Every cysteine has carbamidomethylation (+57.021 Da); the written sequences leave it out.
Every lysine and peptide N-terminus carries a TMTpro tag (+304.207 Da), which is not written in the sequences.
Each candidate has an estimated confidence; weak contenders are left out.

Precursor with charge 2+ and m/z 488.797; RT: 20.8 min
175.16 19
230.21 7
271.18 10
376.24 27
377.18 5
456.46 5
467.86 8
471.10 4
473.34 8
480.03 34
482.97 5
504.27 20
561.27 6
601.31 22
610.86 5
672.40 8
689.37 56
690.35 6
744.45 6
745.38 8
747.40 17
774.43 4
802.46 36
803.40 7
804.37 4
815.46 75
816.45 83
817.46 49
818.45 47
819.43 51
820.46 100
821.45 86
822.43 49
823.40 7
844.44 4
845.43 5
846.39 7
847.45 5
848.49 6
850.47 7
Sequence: AGAQGLR
Confidence in the match: 0.75
Runners-up: AGAQGIR (0.15)
Observed mass: 975.579 Da
Ion assignments for the leading candidate: 175.16: y1, 473.34: y4, 601.31: y6, 376.24: b1, 504.27: b3, 689.37: b5, 802.46: b6, 271.18: y2-NH3, 672.40: b5-NH3, 774.43: a6, 480.03: prec-H2O 2+, 377.18: b1 iso1, 690.35: b5 iso1, 803.40: b6 iso1

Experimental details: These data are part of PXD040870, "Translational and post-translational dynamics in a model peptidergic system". Taxonomy: Rattus norvegicus. The sample: strain: Sprague Dawley; material: supraoptic nucleus (neuronal cell bodies); group: treatments mixed within TMT plex: control and 48 h water deprivation; fraction: 13. The digesting enzyme was trypsin. The instrument was Orbitrap Fusion Lumos, and the fragmentation method was CID. Low-resolution MS/MS; allow 0.5 m/z on fragment masses.